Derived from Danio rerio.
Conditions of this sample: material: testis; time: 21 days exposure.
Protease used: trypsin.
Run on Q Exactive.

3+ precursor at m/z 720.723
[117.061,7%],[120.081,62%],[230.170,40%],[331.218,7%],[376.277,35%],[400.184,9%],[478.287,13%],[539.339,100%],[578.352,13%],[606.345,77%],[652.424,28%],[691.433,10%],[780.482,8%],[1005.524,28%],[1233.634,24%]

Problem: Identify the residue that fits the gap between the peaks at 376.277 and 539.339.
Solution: gap=163.062; residue=tyrosine (Y); residue mass=163.063

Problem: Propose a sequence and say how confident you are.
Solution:
- (+229.16)-TFQIGNDLDFGAIYK(+229.16): 99%

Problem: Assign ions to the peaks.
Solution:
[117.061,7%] unknown,[120.081,62%] immonium F,[230.170,40%] intact tag,[331.218,7%] b1,[376.277,35%] y1,[400.184,9%] IGND internal,[478.287,13%] b2,[539.339,100%] y2,[578.352,13%] a3,[606.345,77%] b3,[652.424,28%] y3,[691.433,10%] unknown,[780.482,8%] y5,[1005.524,28%] b7,[1233.634,24%] b9

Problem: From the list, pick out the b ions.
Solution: b1, b2, b3, b7 and b9.

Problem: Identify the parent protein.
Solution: Zgc:123103 (zgc:123103, Q3B7G2), residues 71 to 85; the same sequence is also encoded elsewhere (other genes: 2).

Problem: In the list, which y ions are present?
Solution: y1, y2, y3 and y5.

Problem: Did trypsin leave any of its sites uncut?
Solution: Missed cleavages: none.